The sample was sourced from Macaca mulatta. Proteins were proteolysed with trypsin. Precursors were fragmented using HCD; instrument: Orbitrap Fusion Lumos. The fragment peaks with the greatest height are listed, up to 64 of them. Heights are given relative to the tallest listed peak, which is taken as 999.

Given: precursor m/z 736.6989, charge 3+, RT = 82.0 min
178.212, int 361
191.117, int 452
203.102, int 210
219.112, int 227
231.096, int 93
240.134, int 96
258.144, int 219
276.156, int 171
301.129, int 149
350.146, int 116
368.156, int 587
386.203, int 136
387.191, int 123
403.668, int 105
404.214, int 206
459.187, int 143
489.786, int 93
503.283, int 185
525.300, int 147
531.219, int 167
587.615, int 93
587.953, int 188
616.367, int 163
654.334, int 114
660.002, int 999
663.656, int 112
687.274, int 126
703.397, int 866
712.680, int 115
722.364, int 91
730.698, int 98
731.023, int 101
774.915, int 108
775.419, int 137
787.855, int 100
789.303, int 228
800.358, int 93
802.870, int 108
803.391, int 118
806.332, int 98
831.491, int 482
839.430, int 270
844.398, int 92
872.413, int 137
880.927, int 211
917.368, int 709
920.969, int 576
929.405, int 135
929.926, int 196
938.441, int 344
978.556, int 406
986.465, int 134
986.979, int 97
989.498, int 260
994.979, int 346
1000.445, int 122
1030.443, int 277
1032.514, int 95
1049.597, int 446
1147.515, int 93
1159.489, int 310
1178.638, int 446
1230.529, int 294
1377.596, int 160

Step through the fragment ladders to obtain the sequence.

With m/z 736.6989 and charge 3+, the precursor has a neutral mass of 2207.075 Da.

y series, read from the C-terminus, starting from water plus a proton (19.018):
y2 276.156: +257.138 = perhaps E + K, or R + T (order unknown)
y3 404.214: +128.058 = Q
y4 503.283: +99.069 = V
y5 616.367: +113.084 = L/I
y6 703.397: +87.030 = S
y7 831.491: +128.094 = K
y8 978.556: +147.065 = F
y9 1049.597: +71.041 = A
y10 1178.638: +129.041 = E
Between the last y ion and the whole peptide (MH+): 1029.44 = a gap, not read here

b-ion ladder, read starting at the N-terminus, from a single proton (1.007):
b2 231.096: +230.089 = perhaps E + T (order unknown)
b3 368.156: +137.060 = H
b4 531.219: +163.063 = Y
b6 789.303: +258.084 = perhaps E + E
b7 917.368: +128.065 = Q
b8 1030.443: +113.075 = L/I
b9 1159.489: +129.046 = E
b10 1230.529: +71.040 = A
b11 1377.596: +147.067 = F

From these steps alone: [gap 230.089]HY[gap 258.084]QLEAFKSLVQ[gap 257.138]. Any L could be I.

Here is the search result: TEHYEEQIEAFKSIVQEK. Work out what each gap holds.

230.089 = TE (calculated 230.090)
258.084 = EE (calculated 258.085)
257.138 = EK (calculated 257.138)
The peptide's calculated mass is 2207.075 Da.

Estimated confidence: secure
Peak assignments: y16³⁺ (660.00) | y6 (703.40) | b7 (917.37) | b3 (368.16) | y15²⁺ (920.97) | y7 (831.49) | AF-CO internal (191.12) | y10 (1178.64) | y9 (1049.60) | y8 (978.56) | b9 (1159.49) | b10 (1230.53) | b8 (1030.44) | y14²⁺ (839.43) | y16²⁺ (989.50) | b6 (789.30) | AF internal (219.11) | y2-H2O (258.14) | a2 (203.10) | y3 (404.21) | y4 (503.28) | y2 (276.16) | b4 (531.22) | y5 (616.37) | b11 (1377.60) | HY internal (301.13) | y9²⁺ (525.30) | b7²⁺ (459.19) | y13²⁺ iso1 (775.42) | y3-H2O (386.20) | y3-NH3 (387.19) | b3-H2O (350.15) | y13²⁺ (774.92) | parent-NH3³⁺ (731.02) | b13-H2O²⁺ (787.86) | parent-H2O³⁺ (730.70) | y8²⁺ (489.79) | b2 (231.10) | b14-H2O²⁺ (844.40)